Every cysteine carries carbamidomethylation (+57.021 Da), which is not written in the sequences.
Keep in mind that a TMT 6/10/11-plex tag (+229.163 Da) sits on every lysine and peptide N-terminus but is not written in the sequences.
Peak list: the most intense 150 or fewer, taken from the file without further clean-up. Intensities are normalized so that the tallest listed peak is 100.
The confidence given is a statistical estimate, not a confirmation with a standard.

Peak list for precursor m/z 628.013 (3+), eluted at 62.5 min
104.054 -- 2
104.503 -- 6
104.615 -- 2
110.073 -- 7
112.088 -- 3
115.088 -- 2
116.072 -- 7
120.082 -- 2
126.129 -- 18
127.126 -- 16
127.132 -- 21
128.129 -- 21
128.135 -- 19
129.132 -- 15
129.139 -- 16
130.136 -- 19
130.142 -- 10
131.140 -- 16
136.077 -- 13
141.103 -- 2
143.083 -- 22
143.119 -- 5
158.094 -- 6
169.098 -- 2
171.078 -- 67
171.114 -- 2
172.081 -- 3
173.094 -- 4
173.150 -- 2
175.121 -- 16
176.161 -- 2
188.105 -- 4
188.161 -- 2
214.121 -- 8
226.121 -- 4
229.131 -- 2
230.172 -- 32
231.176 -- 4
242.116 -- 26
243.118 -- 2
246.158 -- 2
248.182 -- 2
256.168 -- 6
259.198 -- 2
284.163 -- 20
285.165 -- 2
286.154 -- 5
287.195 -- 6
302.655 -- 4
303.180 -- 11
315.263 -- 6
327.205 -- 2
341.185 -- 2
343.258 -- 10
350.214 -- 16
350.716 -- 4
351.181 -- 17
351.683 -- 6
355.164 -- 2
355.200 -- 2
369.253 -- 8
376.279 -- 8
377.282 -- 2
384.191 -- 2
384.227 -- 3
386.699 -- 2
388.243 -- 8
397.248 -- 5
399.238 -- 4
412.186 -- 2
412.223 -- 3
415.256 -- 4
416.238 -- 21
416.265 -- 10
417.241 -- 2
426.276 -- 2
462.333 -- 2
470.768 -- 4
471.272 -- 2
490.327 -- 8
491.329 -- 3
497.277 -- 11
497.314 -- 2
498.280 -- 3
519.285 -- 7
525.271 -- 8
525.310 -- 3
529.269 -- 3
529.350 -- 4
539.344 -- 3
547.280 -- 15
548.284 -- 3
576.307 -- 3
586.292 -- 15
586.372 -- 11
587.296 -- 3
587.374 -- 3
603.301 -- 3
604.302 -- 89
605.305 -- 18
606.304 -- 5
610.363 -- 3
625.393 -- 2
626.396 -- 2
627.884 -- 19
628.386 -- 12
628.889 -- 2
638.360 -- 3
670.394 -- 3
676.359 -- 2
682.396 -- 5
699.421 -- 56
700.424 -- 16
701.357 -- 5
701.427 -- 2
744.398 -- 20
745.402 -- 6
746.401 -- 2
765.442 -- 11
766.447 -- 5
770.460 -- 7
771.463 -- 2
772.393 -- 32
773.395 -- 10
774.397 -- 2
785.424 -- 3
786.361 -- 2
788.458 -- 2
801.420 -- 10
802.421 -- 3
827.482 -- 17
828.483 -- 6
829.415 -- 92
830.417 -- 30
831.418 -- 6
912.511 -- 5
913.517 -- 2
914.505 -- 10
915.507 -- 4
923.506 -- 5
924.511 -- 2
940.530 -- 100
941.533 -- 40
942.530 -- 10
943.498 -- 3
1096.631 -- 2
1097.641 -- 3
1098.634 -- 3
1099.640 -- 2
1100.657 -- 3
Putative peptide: GEMGPAGIP[+15.9949]GAP[+15.9949]GLIGAR (prob. 0.90)
Mods: oxidation on P9 and oxidation on P12 | Chemical formula: C78[13C]4H137N22[15N]O25S | Protein: Collagen alpha-1(III) chain (Col3a1, P08121) | Precursor neutral mass: 1881.017 Da | Residues whose order the peaks leave open: none
Ions assigned:
y10 940.53
b7 829.42
b4 604.30
int P[+15.9949]G 171.08
y7 699.42
y10 isotope 941.53
b6 772.39
tag ion 230.17
b7 isotope 830.42
int P[+15.9949]GA 242.12
int P[+15.9949]G-CO 143.08
reporter 127.13
b2 416.24
reporter 128.13
int GIP[+15.9949] 284.16
a6 744.40
reporter 130.14
reporter 128.14
b4 isotope 605.31
reporter 126.13
y9 827.48
y7++ 350.21
y1 175.12
reporter 129.14
y7 isotope 700.42
reporter 127.13
reporter 131.14
reporter 129.13
b3 547.28
b4-H2O 586.29
y6 586.37
y3 303.18
y10 2nd isotope 942.53
a7 801.42
b6 isotope 773.40
reporter 130.14
y4 416.27
a2 388.24
int P[+15.9949]GAP[+15.9949]GL 525.27
y8 770.46
a3 519.29
b7 2nd isotope 831.42
y9 isotope 828.48
a6 isotope 745.40
b1 287.20
y1-NH3 158.09
y7-NH3 682.40
y3-NH3 286.15
b4 2nd isotope 606.30
int GI-CO 143.12
int P[+15.9949]GLI 397.25
y10-NH3 923.51
b5 701.36
y10++ 470.77
int GPA 226.12
y7++ isotope 350.72
y5 529.35
y4-NH3 399.24
tag ion isotope 231.18
b4-H2O isotope 587.30
R-NH3 immonium 112.09
y6 isotope 587.37
a4 576.31
int P[+15.9949]GLIGA 525.31
int P[+15.9949]G isotope 172.08
b3 isotope 548.28
a7 isotope 802.42
b3-H2O 529.27
b6 2nd isotope 774.40
int P[+15.9949]GAP[+15.9949]G 412.19
int P[+15.9949]GAP[+15.9949] 355.16
a6 2nd isotope 746.40
b2 isotope 417.24
int PA 169.10
int P[+15.9949]GA isotope 243.12
y8 isotope 771.46
int PA-CO 141.10
M immonium 104.05
int GIP[+15.9949] isotope 285.17
a1 259.20
y7 2nd isotope 701.43
int GI 171.11
int AGIP[+15.9949] 355.20
y2 246.16
y10++ isotope 471.27
int GIP[+15.9949]G 341.19
y10-NH3 isotope 924.51
y2-NH3 229.13

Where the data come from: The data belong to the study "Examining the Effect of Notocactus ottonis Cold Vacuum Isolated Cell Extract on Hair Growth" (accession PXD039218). Recorded for this sample: organism: Mus musculus; material: skin; treatment: vehicle (propylene glycol, ethanol, water); time: 1 week; fraction: 4. Proteins were cut into peptides with trypsin. Mass spectrometer Q Exactive, fragmentation HCD.